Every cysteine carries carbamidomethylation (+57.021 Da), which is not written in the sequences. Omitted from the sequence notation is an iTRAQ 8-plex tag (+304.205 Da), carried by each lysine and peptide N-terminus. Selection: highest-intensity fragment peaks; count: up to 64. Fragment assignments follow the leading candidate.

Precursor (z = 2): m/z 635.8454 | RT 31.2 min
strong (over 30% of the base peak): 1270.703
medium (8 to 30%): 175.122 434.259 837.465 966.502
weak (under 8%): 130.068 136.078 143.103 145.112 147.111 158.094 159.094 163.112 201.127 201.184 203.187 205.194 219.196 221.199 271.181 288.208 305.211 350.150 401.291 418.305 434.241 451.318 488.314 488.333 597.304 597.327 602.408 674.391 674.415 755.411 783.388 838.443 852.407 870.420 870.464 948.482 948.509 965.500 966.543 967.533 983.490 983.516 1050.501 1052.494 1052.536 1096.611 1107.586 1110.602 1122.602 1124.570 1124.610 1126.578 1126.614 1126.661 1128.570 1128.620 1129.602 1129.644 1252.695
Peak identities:
y(1)	175.122
y(2)	288.208
y(3)	401.291
y(4)	488.314
y(5)	674.391
y(6)	837.465
b(1)	434.259
b(2)	597.327
b(3)	783.388
b(4)	870.420
b(5)	983.516
b(6)	1096.611
y(1)-NH3	158.094
y(2)-NH3	271.181
b(4)-H2O	852.407
b(5)-H2O	965.500
a(3)	755.411
immonium Y	136.078
immonium W	159.094
Sequence: EYWSLLR (0.98)
Modified residues: only the fixed ones; Molecular formula: C53[13C]7H91N14[15N]O15; Monoisotopic mass: 1269.7024 Da; Precursor mass error: -20.6 ppm; Backbone bonds with an ion: 6 of 6; Observed mass: 1269.676 Da; Residues the ladder does not order: none

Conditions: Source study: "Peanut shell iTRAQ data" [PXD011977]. Sampled organism(s): Arachis hypogaea. Experimental condition: run type: fraction series; material: shell; extract: high-pH reversed-phase peptide fraction; itraq channels: mixed treatment conditions. Enzyme: trypsin. Data were collected on TripleTOF 5600.